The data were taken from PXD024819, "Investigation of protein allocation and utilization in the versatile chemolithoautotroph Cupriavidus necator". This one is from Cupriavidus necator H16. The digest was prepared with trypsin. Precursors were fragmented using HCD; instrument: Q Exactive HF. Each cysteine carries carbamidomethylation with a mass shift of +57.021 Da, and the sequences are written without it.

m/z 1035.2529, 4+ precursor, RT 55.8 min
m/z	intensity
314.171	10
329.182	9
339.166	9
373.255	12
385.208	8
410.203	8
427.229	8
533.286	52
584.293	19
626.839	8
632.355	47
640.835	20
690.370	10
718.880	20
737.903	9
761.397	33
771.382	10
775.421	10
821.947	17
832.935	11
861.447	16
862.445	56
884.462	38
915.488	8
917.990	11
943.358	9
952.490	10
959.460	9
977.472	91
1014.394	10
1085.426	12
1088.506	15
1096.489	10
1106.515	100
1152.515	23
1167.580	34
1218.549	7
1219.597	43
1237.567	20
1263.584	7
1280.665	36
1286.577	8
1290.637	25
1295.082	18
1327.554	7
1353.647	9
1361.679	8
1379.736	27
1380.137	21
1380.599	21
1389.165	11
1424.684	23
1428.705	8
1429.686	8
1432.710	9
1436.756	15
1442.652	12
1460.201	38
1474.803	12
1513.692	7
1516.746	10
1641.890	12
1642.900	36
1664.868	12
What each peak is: [(373.255, "y3 +VVR"), (533.286, "y4 +C"), (632.355, "y5 +V"), (761.397, "y6 +E"), (862.445, "y7 +T"), (977.472, "y8 +D"), (1106.515, "y9 +E"), (1219.597, "y10 +L"), (1290.637, "y11 +A"), (1361.679, "y12 +A"), (1432.710, "y13 +A"), (1152.515, "y21++"), (1237.567, "y23++ +GL"), (1295.082, "y24++ +D"), (1380.137, "y26++ +GL"), (329.182, "b3 +SQI"), (771.382, "b7"), (884.462, "b8 +L"), (1167.580, "b11 +PGE"), (584.293, "b11++"), (1280.665, "b12 +I"), (640.835, "b12++"), (1379.736, "b13 +V"), (690.370, "b13++"), (1436.756, "b14 +G"), (718.880, "b14++"), (775.421, "b15++ +L"), (1664.868, "b16 +D"), (832.935, "b16++"), (861.447, "b17++ +G"), (917.990, "b18++ +L"), (1353.647, "b26++"), (1389.165, "b27++ +A"), (1424.684, "b28++ +A"), (1460.201, "b29++ +A"), (1516.746, "b30++ +L"), (959.460, "y8-H2O"), (1088.506, "y9-H2O"), (1286.577, "y24-NH3++"), (314.171, "int ALE"), (385.208, "int VGLD")]
Suggested sequence: SQITGFHLPGEIVGLDGLGEM[Oxidation]QHASDAAALEDTEVCVVR, probability 0.99
Modifications: oxidation on M21; Elemental formula: C176H281N49O62S2; Monoisotopic mass: 4136.9783 Da; Precursor error: +1.0 ppm; Intensity explained: 80%; Taxon: Cupriavidus necator; Neutral mass: 4136.982 Da